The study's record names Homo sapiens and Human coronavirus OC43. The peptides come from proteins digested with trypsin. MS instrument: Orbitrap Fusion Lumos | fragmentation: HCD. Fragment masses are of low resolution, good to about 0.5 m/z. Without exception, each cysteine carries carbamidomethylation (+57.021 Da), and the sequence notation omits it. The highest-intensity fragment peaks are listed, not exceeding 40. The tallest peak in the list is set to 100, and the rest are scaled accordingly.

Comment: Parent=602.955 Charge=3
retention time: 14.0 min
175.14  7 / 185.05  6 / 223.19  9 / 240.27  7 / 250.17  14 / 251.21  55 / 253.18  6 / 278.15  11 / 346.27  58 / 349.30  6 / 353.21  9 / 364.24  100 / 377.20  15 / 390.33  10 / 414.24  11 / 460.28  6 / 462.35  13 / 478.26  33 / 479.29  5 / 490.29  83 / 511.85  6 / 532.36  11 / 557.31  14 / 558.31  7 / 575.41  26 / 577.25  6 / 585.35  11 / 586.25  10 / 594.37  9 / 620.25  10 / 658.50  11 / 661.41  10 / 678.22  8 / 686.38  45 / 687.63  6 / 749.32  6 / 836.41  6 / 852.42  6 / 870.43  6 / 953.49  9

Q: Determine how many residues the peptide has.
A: 17 residues.

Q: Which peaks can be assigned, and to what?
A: 478.26 (y4) | 577.25 (y5 +V) | 678.22 (y6 +T) | 749.32 (y7 +A) | 836.41 (y8 +S) | 557.31 (b5) | 686.38 (b6 +E) | 870.43 (b8 +PS) | 364.24 (y3-17) | 661.41 (y6-17) | 852.42 (b8-18) | 953.49 (b9-18) | 479.29 (y4 13C)

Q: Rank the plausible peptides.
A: RAAEEEPSTSATVPM[+15.9949]SK
Probability: 0.99